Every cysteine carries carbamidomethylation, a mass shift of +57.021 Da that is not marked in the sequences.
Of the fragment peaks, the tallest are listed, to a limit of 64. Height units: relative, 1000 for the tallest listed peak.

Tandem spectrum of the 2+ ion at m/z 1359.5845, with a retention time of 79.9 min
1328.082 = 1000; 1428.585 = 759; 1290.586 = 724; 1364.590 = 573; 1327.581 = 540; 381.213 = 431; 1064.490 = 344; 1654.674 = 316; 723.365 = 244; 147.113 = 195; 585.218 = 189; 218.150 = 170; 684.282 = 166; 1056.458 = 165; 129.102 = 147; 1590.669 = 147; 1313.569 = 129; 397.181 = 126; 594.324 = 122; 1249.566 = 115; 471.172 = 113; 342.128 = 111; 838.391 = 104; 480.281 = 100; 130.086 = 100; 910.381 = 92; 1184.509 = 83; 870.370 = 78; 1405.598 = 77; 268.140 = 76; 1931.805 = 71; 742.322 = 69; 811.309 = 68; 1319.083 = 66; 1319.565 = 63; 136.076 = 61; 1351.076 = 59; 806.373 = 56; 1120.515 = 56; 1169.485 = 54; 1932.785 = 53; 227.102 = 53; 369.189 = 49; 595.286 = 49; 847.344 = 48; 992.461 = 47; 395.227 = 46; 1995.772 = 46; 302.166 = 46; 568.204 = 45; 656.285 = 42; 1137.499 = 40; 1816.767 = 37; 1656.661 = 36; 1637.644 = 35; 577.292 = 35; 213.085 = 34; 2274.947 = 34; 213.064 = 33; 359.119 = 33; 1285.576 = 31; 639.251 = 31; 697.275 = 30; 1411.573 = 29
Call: (-17.03)-QREPTM(+15.99)QWQEDPEPEDENVYAK
Est. probability: 99%
Elemental formula: C116H168N30O44S; Mass error: -0.3 ppm; Neutral mass: 2717.154 Da; Order not fixed by the main ion series: Q1-R2, P4-T5, P12-E13, P14-E15
Ions assigned: 129.102 y1-H2O; 130.086 y1-NH3; 136.076 immonium Y; 147.113 y1; 213.085 int(DP); 218.150 y2; 227.102 int(EP); 268.140 b2; 342.128 int(EDP); 359.119 int(DEN); 369.189 a3; 381.213 y3; 397.181 b3; 471.172 int(EDPE); 480.281 y4; 577.292 y5-NH3; 585.218 int(PEDEN); 594.324 y5; 595.286 b5; 684.282 int(PEDENV); 723.365 y6; 742.322 b6; 806.373 b7-CH4SO; 838.391 y7; 870.370 b7; 992.461 b8-CH4SO; 1056.458 b8; 1064.490 y9; 1120.515 b9-CH4SO; 1169.485 b19²⁺; 1184.509 b9; 1249.566 b10-CH4SO; 1290.586 y11; 1313.569 b10; 1327.581 precursor-CH4SO²⁺; 1328.082 precursor-CH4SO²⁺ iso1; 1351.076 precursor-NH3²⁺; 1364.590 b11-CH4SO; 1405.598 y12; 1411.573 b11-NH3; 1428.585 b11; 1637.644 b13-NH3; 1654.674 b13; 1816.767 b15-CH4SO; 1931.805 b16-CH4SO; 1995.772 b16

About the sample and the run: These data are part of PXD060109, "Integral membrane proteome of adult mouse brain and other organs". The sample was prepared from Mus musculus. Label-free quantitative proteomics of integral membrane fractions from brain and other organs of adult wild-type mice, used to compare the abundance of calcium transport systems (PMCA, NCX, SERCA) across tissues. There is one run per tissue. The sample: genotype: wild type; material: heart; extract: integral membrane fraction (carbonate-extracted); time: adult. Proteins were subjected to digestion with trypsin.